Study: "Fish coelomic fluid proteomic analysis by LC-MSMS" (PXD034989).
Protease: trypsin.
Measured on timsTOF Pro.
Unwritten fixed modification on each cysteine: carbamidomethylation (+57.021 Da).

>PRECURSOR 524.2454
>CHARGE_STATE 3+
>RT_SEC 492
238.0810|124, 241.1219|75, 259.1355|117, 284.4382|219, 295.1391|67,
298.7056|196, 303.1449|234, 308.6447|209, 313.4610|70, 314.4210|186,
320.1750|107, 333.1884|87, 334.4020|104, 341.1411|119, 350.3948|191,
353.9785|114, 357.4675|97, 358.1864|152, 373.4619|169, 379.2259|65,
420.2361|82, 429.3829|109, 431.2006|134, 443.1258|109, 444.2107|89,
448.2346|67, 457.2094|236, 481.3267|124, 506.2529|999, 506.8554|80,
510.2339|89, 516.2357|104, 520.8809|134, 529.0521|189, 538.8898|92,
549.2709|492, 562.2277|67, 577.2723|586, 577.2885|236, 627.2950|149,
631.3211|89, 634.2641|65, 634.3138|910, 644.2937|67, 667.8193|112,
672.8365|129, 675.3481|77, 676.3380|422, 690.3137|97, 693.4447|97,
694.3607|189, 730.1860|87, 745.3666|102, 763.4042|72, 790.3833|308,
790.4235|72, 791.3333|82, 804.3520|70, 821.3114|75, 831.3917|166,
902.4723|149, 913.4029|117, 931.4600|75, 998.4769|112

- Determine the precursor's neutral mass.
  The value is 1569.714 Da, the product of (m/z − 1.00728) and 3.

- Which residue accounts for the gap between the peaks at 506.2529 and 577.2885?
  Measured gap 71.0356 versus residue mass 71.0371: a match to alanine (A).

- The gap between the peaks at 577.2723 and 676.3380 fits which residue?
  The spacing of 99.0657 matches valine (V), whose residue mass is 99.0684.

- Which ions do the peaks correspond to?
  506.2529	y4
577.2885	y5
634.3138	y6
320.1750	b2
448.2346	b3
577.2723	b4
676.3380	b5
790.3833	b6
259.1355	y2-NH3
831.3917	y8-CH4SO
303.1449	b2-NH3
431.2006	b3-NH3
420.2361	a3

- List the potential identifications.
  YRQEVNM[+15.9949]GAETTR, 99%

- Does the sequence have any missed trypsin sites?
  Number missed: 1, directly after R2.